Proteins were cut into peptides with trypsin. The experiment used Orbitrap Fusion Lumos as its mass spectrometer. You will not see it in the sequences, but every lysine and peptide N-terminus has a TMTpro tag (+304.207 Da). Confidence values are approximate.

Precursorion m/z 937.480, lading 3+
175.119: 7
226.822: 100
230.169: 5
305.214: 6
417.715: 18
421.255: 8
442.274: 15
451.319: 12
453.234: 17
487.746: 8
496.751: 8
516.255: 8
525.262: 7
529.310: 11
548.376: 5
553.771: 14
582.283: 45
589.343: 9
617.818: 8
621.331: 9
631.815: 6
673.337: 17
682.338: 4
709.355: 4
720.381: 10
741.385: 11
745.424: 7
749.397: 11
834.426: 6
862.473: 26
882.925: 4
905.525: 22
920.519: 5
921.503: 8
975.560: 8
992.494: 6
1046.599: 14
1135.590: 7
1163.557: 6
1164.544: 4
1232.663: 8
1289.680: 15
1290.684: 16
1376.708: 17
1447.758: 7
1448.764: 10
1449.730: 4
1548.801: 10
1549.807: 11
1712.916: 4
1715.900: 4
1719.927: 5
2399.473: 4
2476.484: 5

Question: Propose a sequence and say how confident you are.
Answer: HFMNASGGGVTASGGEAILQAEFVR
ID confidence: near certain, 99%

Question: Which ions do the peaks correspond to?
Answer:
* 175.12 = y1 +R
* 421.26 = y3 +FV
* 621.33 = y5 +AE
* 749.40 = y6 +Q
* 862.47 = y7 +L
* 975.56 = y8 +I
* 1046.60 = y9 +A
* 1232.66 = y11 +GE
* 1289.68 = y12 +G
* 1376.71 = y13 +S
* 1447.76 = y14 +A
* 1548.80 = y15 +T
* 442.27 = b1 +H
* 589.34 = b2 +F
* 720.38 = b3 +M
* 834.43 = b4 +N
* 417.72 = b4++
* 453.23 = b5++ +A
* 992.49 = b6 +S
* 496.75 = b6++
* 525.26 = b7++ +G
* 553.77 = b8++ +G
* 1163.56 = b9 +G
* 582.28 = b9++
* 631.82 = b10++ +V
* 682.34 = b11++ +T
* 882.93 = b16++
* 487.75 = b6-H2O++
* 516.26 = b7-H2O++
* 673.34 = b11-H2O++
* 709.36 = b12-NH3++
* 305.21 = whole tag
* 1290.68 = y12 iso1
* 1448.76 = y14 iso1
* 1549.81 = y15 iso1

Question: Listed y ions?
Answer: y1, y3, y5, y6, y7, y8, y9, y11, y12, y13, y14 and y15.